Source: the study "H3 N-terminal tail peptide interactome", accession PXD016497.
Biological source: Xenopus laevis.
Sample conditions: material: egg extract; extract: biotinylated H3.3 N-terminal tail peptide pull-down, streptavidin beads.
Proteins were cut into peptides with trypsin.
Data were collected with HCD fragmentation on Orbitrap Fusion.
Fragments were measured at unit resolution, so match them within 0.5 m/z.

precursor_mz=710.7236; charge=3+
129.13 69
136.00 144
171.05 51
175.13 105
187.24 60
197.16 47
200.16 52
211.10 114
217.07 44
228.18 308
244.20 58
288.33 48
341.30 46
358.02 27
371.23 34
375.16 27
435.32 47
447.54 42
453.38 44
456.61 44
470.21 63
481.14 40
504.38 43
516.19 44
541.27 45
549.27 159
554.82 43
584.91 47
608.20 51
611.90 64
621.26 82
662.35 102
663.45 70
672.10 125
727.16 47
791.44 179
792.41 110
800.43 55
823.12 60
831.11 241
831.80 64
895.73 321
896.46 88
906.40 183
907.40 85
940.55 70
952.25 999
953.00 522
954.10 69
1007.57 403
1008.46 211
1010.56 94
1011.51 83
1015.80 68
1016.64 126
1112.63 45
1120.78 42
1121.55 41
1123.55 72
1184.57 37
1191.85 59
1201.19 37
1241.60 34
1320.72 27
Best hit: VQLEARLEALTDEINFLR 0.99
Modified residues: none | Precursor mass error: +0.4 ppm | Matched intensity: 59%
Fragment annotation:
175.13: y1 +R
288.33: y2 +L
435.32: y3 +F
549.27: y4 +N
662.35: y5 +I
791.44: y6 +E
906.40: y7 +D
1007.57: y8 +T
504.38: y8^2+
1320.72: y11 +EAL
831.11: y14^2+ +ARL
895.73: y15^2+ +E
952.25: y16^2+ +L
228.18: b2 +VQ
341.30: b3 +L
470.21: b4 +E
541.27: b5 +A
1010.56: b9
1123.55: b10 +L
211.10: b2-NH3
200.16: a2
792.41: y6 isotope
907.40: y7 isotope
1008.46: y8 isotope